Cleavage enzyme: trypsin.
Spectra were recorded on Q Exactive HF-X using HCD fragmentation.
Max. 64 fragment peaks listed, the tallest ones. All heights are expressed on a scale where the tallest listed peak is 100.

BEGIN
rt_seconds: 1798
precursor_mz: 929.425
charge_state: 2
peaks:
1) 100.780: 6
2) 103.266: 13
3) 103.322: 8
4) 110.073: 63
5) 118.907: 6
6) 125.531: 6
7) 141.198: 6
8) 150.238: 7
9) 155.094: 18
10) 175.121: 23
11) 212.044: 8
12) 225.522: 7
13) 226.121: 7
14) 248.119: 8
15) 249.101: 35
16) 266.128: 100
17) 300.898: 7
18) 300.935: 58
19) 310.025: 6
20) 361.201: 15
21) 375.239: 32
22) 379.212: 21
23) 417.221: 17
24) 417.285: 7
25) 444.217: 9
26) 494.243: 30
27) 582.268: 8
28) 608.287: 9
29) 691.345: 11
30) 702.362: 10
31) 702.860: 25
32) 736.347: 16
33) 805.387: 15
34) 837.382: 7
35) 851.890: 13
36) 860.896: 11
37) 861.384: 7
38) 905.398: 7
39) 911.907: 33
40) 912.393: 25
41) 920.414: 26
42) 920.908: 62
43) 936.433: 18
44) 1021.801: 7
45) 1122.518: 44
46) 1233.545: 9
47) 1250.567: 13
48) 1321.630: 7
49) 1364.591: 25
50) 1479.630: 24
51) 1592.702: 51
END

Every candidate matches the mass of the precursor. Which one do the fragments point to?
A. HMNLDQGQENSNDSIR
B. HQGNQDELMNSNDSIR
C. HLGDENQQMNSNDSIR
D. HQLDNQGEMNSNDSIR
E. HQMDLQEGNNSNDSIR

Answer: D
Matched b and y ions by option: 5 for A, 8 for B, 6 for C, 15 for D and 8 for E.

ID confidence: 99%
Fragment ions: imm(H) 110.073; y1 175.121; b2-H2O 248.119; b2-NH3 249.101; b2 266.128; b3-H2O 361.201; y3 375.239; b3 379.212; b4 494.243; b5 608.287; y6 691.345; b6 736.347; y7 805.387; y15-H2O++ 851.890; y15++ 860.896; prec-H2O++ 920.414; prec-NH3++ 920.908; y8 936.433; y11-NH3 1233.545; y11 1250.567; y12 1364.591; y13 1479.630; y14 1592.702